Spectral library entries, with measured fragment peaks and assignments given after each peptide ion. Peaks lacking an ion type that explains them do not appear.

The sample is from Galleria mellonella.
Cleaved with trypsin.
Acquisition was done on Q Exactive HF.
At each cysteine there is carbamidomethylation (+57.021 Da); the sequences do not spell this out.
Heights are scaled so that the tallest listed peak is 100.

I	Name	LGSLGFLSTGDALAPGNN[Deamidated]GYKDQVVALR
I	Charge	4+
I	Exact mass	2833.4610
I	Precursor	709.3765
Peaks
mz:240.135 ab:5 <b3-18>
mz:258.145 ab:9 <b3>
mz:269.124 ab:9 <int(PGN)>
mz:274.104 ab:3 <int(TGD)>
mz:359.241 ab:11 <y3>
mz:361.136 ab:3 <int(STGD)>
mz:384.152 ab:18 <int(PGNN[Deamidated])>
mz:458.304 ab:26 <y4>
mz:464.783 ab:4 <y8^2+>
mz:511.269 ab:28 <y14^3+>
mz:534.948 ab:4 <y15^3+>
mz:547.325 ab:3 <a6>
mz:574.827 ab:11 <y10^2+>
mz:575.325 ab:14 <b6>
mz:632.340 ab:16 <y11^2+>
mz:670.397 ab:4 <b7-18>
mz:685.437 ab:17 <y6>
mz:688.408 ab:5 <b7>
mz:689.356 ab:9 <y12^2+>
mz:717.872 ab:19 <y13^2+>
mz:757.397 ab:16 <y14-18^2+>
mz:757.889 ab:16 <y14-17^2+>
mz:766.398 ab:100 <y14^2+>
mz:793.407 ab:4 <y15-17^2+>
mz:800.464 ab:23 <y7>
mz:801.917 ab:19 <y15^2+>
mz:858.464 ab:3 <y16^2+>
mz:928.561 ab:10 <y8>
mz:1048.531 ab:13 <b11>
mz:1091.616 ab:6 <y9>
mz:1101.558 ab:11 <b12-18>
mz:1119.570 ab:16 <b12>
mz:1148.646 ab:25 <y10>
mz:1246.656 ab:3 <y11-17>
mz:1263.676 ab:9 <y11>
mz:1434.726 ab:3 <y13>
//
Posterior probability: 0.99